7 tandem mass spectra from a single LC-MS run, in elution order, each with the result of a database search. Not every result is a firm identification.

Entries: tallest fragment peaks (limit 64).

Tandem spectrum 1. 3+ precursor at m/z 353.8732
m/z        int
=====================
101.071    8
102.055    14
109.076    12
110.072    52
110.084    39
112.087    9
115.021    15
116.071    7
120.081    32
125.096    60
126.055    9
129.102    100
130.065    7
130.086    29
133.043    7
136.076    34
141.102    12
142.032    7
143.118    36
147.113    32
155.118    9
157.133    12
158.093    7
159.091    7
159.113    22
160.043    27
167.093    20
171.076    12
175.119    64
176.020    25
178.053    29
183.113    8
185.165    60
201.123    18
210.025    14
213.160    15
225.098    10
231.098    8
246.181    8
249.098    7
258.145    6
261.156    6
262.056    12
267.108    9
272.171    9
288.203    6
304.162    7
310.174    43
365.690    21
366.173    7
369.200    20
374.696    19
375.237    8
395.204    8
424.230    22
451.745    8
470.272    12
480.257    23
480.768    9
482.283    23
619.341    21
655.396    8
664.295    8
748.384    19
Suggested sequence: VLVEHIH[Carbamidomethyl]R
Probability correct: 75%
Alternatives: n/a
Peak annotations: {"102.055": "E immonium", "110.072": "H immonium", "112.087": "R-NH3 immonium", "158.093": "y1-NH3", "175.119": "y1", "185.165": "a2", "213.160": "b2", "310.174": "y4^2", "365.690": "y5-H2O^2", "369.200": "y2", "374.696": "y5^2", "424.230": "y6^2", "480.768": "y7^2", "482.283": "y3", "619.341": "y4", "748.384": "y5"}

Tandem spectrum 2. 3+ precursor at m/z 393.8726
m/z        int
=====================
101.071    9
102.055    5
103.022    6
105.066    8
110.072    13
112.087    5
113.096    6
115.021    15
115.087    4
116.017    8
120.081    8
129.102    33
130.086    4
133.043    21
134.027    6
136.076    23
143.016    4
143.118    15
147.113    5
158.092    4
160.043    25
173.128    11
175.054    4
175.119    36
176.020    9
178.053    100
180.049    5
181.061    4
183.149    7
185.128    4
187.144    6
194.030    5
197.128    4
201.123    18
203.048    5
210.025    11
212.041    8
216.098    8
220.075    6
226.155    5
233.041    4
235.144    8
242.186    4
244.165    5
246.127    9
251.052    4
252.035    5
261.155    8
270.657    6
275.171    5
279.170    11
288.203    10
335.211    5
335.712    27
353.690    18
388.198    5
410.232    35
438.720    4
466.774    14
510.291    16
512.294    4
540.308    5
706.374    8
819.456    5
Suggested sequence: C[Carbamidomethyl]SLLH[Carbamidomethyl]SHIR
Probability correct: 75%
Alternatives: n/a
Peak annotations: {"110.072": "H immonium", "112.087": "R-NH3 immonium", "133.043": "a1", "158.092": "y1-NH3", "175.119": "y1", "220.075": "a2", "288.203": "y2", "353.690": "y5^2", "388.198": "precursor-NH3^3", "410.232": "y6^2", "466.774": "y7^2", "510.291": "y8^2", "512.294": "y4", "706.374": "y5", "819.456": "y6"}

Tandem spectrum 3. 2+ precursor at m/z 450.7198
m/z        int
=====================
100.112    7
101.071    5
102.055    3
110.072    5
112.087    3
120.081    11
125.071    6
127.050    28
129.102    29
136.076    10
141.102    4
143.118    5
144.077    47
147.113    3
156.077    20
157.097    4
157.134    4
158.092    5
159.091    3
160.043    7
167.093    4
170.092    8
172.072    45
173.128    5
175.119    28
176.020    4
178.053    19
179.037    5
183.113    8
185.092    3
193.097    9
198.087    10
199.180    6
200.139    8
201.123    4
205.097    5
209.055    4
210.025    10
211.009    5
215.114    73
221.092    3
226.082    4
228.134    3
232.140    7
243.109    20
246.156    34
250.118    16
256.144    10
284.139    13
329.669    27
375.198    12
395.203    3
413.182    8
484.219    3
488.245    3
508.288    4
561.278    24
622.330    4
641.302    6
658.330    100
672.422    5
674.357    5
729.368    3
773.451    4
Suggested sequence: [Carbamidomethyl]-NAPWEAR
Probability correct: 85%
Alternatives: n/a
Modified residues: carbamidomethylation on the N-terminus
Formula: C39H57N13O12
Error: +0.1 ppm
Peak annotations: {"102.055": "E immonium", "112.087": "R-NH3 immonium", "144.077": "a1", "158.092": "y1-NH3", "159.091": "W immonium", "172.072": "b1", "175.119": "y1", "215.114": "a2", "226.082": "b2-NH3", "243.109": "b2", "246.156": "y2", "256.144": "internal PW-CO", "284.139": "internal PW", "329.669": "y5^2", "375.198": "y3", "413.182": "internal PWE", "484.219": "internal APWE", "561.278": "y4", "641.302": "y5-NH3", "658.330": "y5", "729.368": "y6"}

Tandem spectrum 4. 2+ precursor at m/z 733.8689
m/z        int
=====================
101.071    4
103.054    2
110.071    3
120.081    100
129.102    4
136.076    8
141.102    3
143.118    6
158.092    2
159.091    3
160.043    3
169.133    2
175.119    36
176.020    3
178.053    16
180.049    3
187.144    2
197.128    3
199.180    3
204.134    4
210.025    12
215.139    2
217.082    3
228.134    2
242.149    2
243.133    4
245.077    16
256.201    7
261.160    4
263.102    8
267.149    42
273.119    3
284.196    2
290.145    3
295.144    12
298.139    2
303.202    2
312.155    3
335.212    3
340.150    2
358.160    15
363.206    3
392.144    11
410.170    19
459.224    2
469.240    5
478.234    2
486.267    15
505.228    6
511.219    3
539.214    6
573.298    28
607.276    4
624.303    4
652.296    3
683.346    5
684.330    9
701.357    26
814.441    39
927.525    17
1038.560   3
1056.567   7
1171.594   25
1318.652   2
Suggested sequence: FFDELLQSPVDR selected as M+1
Probability correct: 99%
Alternatives: n/a
Modified residues: none
Formula: C67H100N16O21
Peak annotations: {"101.071": "Q immonium", "120.081": "F immonium", "158.092": "y1-NH3", "169.133": "internal PV-CO", "175.119": "y1", "197.128": "internal PV", "215.139": "internal EL-CO", "217.082": "internal DE-CO", "242.149": "internal LQ", "243.133": "internal EL", "245.077": "internal DE", "263.102": "internal FD", "267.149": "a2", "273.119": "y2-NH3", "290.145": "y2", "295.144": "b2", "312.155": "internal PVD", "340.150": "internal DEL-H2O", "358.160": "internal DEL", "392.144": "internal FDE", "410.170": "b3", "469.240": "y4-NH3", "486.267": "y4", "505.228": "internal FDEL", "511.219": "a4", "539.214": "b4", "573.298": "y5", "624.303": "a5", "652.296": "b5", "683.346": "y6-H2O", "684.330": "y6-NH3", "701.357": "y6", "814.441": "y7", "927.525": "y8", "1038.560": "y9-H2O", "1056.567": "y9", "1171.594": "y10", "1318.652": "y11"}

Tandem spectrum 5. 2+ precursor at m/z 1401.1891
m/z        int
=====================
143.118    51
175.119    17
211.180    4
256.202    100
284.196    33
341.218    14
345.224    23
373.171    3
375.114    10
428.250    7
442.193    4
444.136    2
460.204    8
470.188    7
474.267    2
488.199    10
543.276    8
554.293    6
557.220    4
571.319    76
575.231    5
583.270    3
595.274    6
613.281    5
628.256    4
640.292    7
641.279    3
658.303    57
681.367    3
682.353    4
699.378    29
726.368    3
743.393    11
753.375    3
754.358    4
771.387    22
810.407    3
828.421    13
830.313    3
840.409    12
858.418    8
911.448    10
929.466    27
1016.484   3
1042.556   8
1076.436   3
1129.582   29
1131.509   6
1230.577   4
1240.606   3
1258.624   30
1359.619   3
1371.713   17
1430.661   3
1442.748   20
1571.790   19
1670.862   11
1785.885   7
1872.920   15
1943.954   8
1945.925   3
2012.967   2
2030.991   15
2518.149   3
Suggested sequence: [Carbamidomethyl]-LIGSDDISASDVEALESLTEQPEGLR
Probability correct: 65%
Alternatives: n/a
Peak annotations: {"143.118": "a1", "175.119": "y1", "256.202": "a2", "284.196": "b2", "341.218": "b3", "345.224": "y3", "373.171": "internal IGSD", "375.114": "internal GSDD", "428.250": "b4", "474.267": "y4", "543.276": "b5", "554.293": "y5-NH3", "571.319": "y5", "640.292": "b6-H2O", "658.303": "b6", "681.367": "y6-H2O", "682.353": "y6-NH3", "699.378": "y6", "743.393": "a7", "753.375": "b7-H2O", "771.387": "b7", "810.407": "y7-H2O", "828.421": "y7", "840.409": "b8-H2O", "858.418": "b8", "911.448": "b9-H2O", "1016.484": "b10", "1042.556": "y9", "1129.582": "y10", "1131.509": "b11", "1230.577": "b12", "1240.606": "y11-H2O", "1258.624": "y11", "1359.619": "b13", "1371.713": "y12", "1430.661": "b14", "1442.748": "y13", "1571.790": "y14", "1670.862": "y15", "1785.885": "y16", "1872.920": "b18", "1943.954": "y18", "2012.967": "y19-H2O", "2030.991": "y19"}

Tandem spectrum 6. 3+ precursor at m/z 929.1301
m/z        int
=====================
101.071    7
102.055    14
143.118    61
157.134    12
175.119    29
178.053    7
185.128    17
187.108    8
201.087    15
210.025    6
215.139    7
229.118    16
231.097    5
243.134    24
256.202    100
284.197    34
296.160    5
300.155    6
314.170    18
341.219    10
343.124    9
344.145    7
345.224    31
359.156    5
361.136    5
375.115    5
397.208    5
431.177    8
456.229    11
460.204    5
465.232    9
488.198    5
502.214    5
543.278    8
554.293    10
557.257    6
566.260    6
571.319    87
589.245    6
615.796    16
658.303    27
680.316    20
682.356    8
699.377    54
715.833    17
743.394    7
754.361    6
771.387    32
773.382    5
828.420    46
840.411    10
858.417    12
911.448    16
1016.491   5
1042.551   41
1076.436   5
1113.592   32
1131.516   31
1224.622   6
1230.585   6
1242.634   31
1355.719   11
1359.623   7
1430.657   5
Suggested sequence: [Carbamidomethyl]-LIGSDDISASDVEALEALTEQPEGLR
Probability correct: 35%
Alternatives: n/a
Peak annotations: {"101.071": "Q immonium", "102.055": "E immonium", "143.118": "a1", "157.134": "internal AL-CO", "175.119": "y1", "185.128": "internal AL", "201.087": "internal EA", "215.139": "internal LT", "229.118": "internal DI", "231.097": "internal TE", "243.134": "internal LE", "256.202": "a2", "284.197": "b2", "296.160": "internal EAL-H2O", "300.155": "internal VEA", "314.170": "internal EAL", "341.219": "b3", "344.145": "internal DDI", "345.224": "y3", "359.156": "internal TEQ", "361.136": "internal SASD", "375.115": "internal GSDD", "397.208": "internal PEGL", "431.177": "internal SDDI", "456.229": "y8-H2O^2", "465.232": "y8^2", "543.278": "b5", "554.293": "y5-NH3", "571.319": "y5", "658.303": "b6", "682.356": "y6-NH3", "699.377": "y6", "743.394": "a7", "771.387": "b7", "828.420": "y7", "840.411": "b8-H2O", "858.417": "b8", "911.448": "b9-H2O", "1016.491": "b10", "1042.551": "y9", "1113.592": "y10", "1131.516": "b11", "1224.622": "y11-H2O", "1230.585": "b12", "1242.634": "y11", "1355.719": "y12", "1359.623": "b13", "1430.657": "b14"}

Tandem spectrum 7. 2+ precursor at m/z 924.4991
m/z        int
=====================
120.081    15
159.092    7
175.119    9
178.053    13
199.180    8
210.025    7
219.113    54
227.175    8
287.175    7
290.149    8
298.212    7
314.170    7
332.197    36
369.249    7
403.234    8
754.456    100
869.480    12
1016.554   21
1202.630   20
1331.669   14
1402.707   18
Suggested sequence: FALIAEWFDPQAAIVR selected as M+1
Probability correct: 99%
Alternatives: n/a
Modified residues: none
Formula: C89H131N21O22
Peak annotations: {"120.081": "F immonium", "159.092": "W immonium", "175.119": "y1", "199.180": "internal LI-CO", "219.113": "b2", "227.175": "internal LI", "298.212": "internal ALI", "314.170": "internal IAE", "332.197": "b3", "369.249": "internal ALIA", "754.456": "y7", "869.480": "y8", "1016.554": "y9", "1202.630": "y10", "1331.669": "y11", "1402.707": "y12"}

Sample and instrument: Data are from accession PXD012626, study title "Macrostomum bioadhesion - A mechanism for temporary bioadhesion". This one is from Macrostomum lignano. Sample conditions: strain: DV1; material: adhesive footprints. Digested with trypsin. The instrument in this experiment was Q Exactive; ions were fragmented by HCD.